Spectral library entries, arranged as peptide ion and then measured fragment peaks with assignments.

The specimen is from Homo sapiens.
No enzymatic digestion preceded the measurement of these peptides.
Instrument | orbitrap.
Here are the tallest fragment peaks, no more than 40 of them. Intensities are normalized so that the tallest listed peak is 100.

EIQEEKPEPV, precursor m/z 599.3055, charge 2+
mz 84.045, ab 11, label immonium E-H2O
mz 84.081, ab 29, label immonium K-NH3
mz 86.097, ab 10, label immonium L/I
mz 101.072, ab 14, label immonium Q
mz 102.056, ab 3, label a1
mz 110.072, ab 5
mz 120.081, ab 4
mz 129.066, ab 5
mz 129.103, ab 45
mz 197.129, ab 21, label y2-H2O
mz 215.140, ab 100, label y2
mz 225.124, ab 8, label b2-H2O
mz 227.103, ab 4, label internal PE
mz 240.135, ab 5
mz 241.083, ab 5
mz 243.135, ab 4, label b2
mz 258.109, ab 6, label internal QE
mz 259.167, ab 3
mz 353.183, ab 12, label b3-H2O
mz 355.200, ab 4, label internal EKP
mz 423.224, ab 3, label y4-H2O
mz 441.236, ab 13, label y4
mz 469.236, ab 18, label y8-H2O++
mz 482.226, ab 4, label b4-H2O
mz 484.243, ab 5, label internal EEKP
mz 497.233, ab 4
mz 569.330, ab 8, label y5
mz 595.276, ab 5
mz 613.278, ab 4
mz 698.373, ab 8, label y6
mz 723.332, ab 4
mz 724.315, ab 11
mz 741.342, ab 4
mz 809.402, ab 6, label y7-H2O
mz 827.417, ab 10, label y7
mz 873.456, ab 6
mz 937.467, ab 4, label y8-H2O
mz 938.452, ab 10, label y8-NH3
mz 955.470, ab 7, label y8
mz 965.466, ab 6, label b8-H2O
Confidence: 0.99

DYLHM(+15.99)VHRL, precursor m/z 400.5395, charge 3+
mz 84.081, ab 20
mz 86.097, ab 51, label immonium L/I
mz 88.040, ab 17, label a1
mz 110.072, ab 53, label immonium H
mz 118.087, ab 8
mz 120.081, ab 12
mz 129.103, ab 38
mz 132.102, ab 14, label y1
mz 136.076, ab 54, label immonium Y
mz 157.098, ab 11
mz 166.061, ab 14
mz 169.073, ab 10
mz 206.082, ab 8
mz 223.156, ab 9, label internal LH-CO
mz 232.003, ab 30
mz 233.092, ab 10
mz 234.124, ab 11
mz 249.162, ab 9
mz 251.104, ab 100, label a2
mz 251.149, ab 31, label internal LH
mz 291.114, ab 8
mz 316.176, ab 11
mz 323.058, ab 9
mz 348.174, ab 11
mz 357.220, ab 42
mz 372.718, ab 70, label y6-CH4SO++
mz 402.244, ab 10
mz 404.717, ab 60, label y6++
mz 409.229, ab 10
mz 425.263, ab 19, label y3
mz 461.259, ab 16, label y7++
mz 524.332, ab 23, label y4
mz 607.370, ab 49, label y5-CH4SO
mz 616.378, ab 28
mz 671.368, ab 24, label y5
mz 702.404, ab 12
mz 713.433, ab 9
mz 822.479, ab 11
mz 857.512, ab 29, label y7-CH4SO
mz 1003.549, ab 9
Confidence: 0.99

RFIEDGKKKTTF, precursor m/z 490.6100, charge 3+
mz 120.081, ab 67, label immonium F
mz 129.103, ab 94
mz 157.134, ab 22
mz 166.086, ab 40, label y1
mz 203.103, ab 12, label internal TT
mz 257.198, ab 9, label internal KK
mz 267.135, ab 13, label y2
mz 304.178, ab 10, label b2
mz 371.240, ab 12
mz 389.269, ab 13, label a3
mz 405.249, ab 52, label y7++
mz 417.262, ab 22, label b3
mz 429.579, ab 10
mz 435.583, ab 17
mz 441.586, ab 12
mz 475.275, ab 10
mz 484.606, ab 25, label p-H2O+++
mz 496.279, ab 10, label y4
mz 546.305, ab 35, label b4
mz 551.823, ab 13, label b9++
mz 589.348, ab 11
mz 602.351, ab 12, label b10++
mz 624.372, ab 27, label y5
mz 643.866, ab 9, label b11-H2O++
mz 644.295, ab 9
mz 644.407, ab 20
mz 652.871, ab 16, label b11++
mz 661.331, ab 100, label b5
mz 661.875, ab 16
mz 710.330, ab 16
mz 718.353, ab 18, label b6
mz 791.484, ab 13, label y7-H2O
mz 846.450, ab 15, label b7
mz 924.516, ab 18, label y8
mz 956.533, ab 11, label b8-H2O
mz 974.546, ab 21, label b8
mz 1167.667, ab 18
mz 1185.678, ab 14, label b10-H2O
mz 1268.715, ab 11
mz 1405.795, ab 9
Confidence: 0.99

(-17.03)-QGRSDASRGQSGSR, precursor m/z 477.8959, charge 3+
mz 101.071, ab 7, label immonium Q
mz 110.072, ab 38
mz 112.088, ab 6, label immonium R-NH3
mz 115.087, ab 11
mz 116.071, ab 6
mz 129.066, ab 6
mz 129.103, ab 100
mz 136.076, ab 7
mz 143.118, ab 13
mz 175.119, ab 9, label y1
mz 212.899, ab 13
mz 226.156, ab 9
mz 253.166, ab 6
mz 308.137, ab 8, label b3-NH3
mz 380.132, ab 24
mz 406.205, ab 10, label y4
mz 456.582, ab 8
mz 458.211, ab 7
mz 469.048, ab 16
mz 475.058, ab 11
mz 495.834, ab 25
mz 510.743, ab 11, label y10++
mz 527.222, ab 24, label b5
mz 532.550, ab 8
mz 542.727, ab 6
mz 554.267, ab 16, label y11++
mz 571.776, ab 6
mz 591.284, ab 14, label y6
mz 598.264, ab 10, label b6
mz 615.284, ab 8
mz 629.285, ab 7, label b13++
mz 638.285, ab 10
mz 905.459, ab 65, label y9
mz 1170.538, ab 16, label b12
mz 1222.530, ab 12
mz 1246.590, ab 13, label y12-NH3
mz 1265.567, ab 11
mz 1413.661, ab 32
mz 1430.454, ab 56
mz 1604.650, ab 16
Confidence: 0.99

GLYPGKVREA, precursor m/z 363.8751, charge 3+
mz 84.082, ab 2, label immonium K-NH3
mz 86.097, ab 24, label immonium L/I
mz 119.050, ab 1
mz 120.081, ab 1
mz 127.087, ab 1, label internal PG-CO
mz 129.102, ab 5
mz 136.076, ab 34, label immonium Y
mz 143.118, ab 38, label a2
mz 155.082, ab 2, label internal PG
mz 171.113, ab 4, label b2
mz 181.102, ab 1
mz 186.124, ab 2, label internal GK
mz 233.129, ab 4, label internal YP-CO
mz 249.160, ab 2
mz 261.125, ab 2, label internal YP
mz 283.177, ab 1, label internal PGK
mz 301.685, ab 2, label y5++
mz 313.718, ab 1
mz 330.196, ab 4, label y6++
mz 370.211, ab 2, label y7-NH3++
mz 375.198, ab 2, label y3
mz 424.735, ab 1
mz 474.268, ab 9, label y4
mz 588.344, ab 2
mz 602.362, ab 6, label y5
mz 642.355, ab 1, label y6-NH3
mz 659.385, ab 36, label y6
mz 685.391, ab 7
mz 756.439, ab 100, label y7
mz 901.490, ab 3, label y8-H2O
mz 919.500, ab 14, label y8
Confidence: 0.99

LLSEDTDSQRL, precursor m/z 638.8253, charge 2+
mz 129.102, ab 2
mz 136.076, ab 2
mz 171.077, ab 1
mz 173.129, ab 1, label internal LS-CO
mz 183.113, ab 2, label internal LS-H2O
mz 189.088, ab 6, label internal SE-CO
mz 199.072, ab 1, label internal SE-H2O
mz 199.181, ab 59, label a2
mz 201.124, ab 2, label internal LS
mz 213.345, ab 1
mz 217.083, ab 8, label internal SE
mz 227.176, ab 20, label b2
mz 288.204, ab 2, label y2
mz 296.198, ab 2, label b3-H2O
mz 312.157, ab 2
mz 314.207, ab 4, label b3
mz 332.110, ab 5, label internal SED
mz 416.264, ab 2, label y3
mz 503.296, ab 19, label y4
mz 516.734, ab 2, label y9-H2O++
mz 530.171, ab 2
mz 573.280, ab 2, label b10++
mz 587.279, ab 2
mz 618.319, ab 7, label y5
mz 629.818, ab 1, label p-H2O++
mz 701.359, ab 2, label y6-H2O
mz 719.370, ab 22, label y6
mz 721.314, ab 2
mz 816.384, ab 2, label y7-H2O
mz 834.396, ab 30, label y7
mz 919.372, ab 2
mz 937.381, ab 6
mz 945.430, ab 2, label y8-H2O
mz 963.439, ab 12, label y8
mz 1032.459, ab 6, label y9-H2O
mz 1033.439, ab 2, label y9-NH3
mz 1050.472, ab 100, label y9
mz 1060.454, ab 2
mz 1145.528, ab 1
mz 1163.553, ab 8, label y10
Confidence: 0.99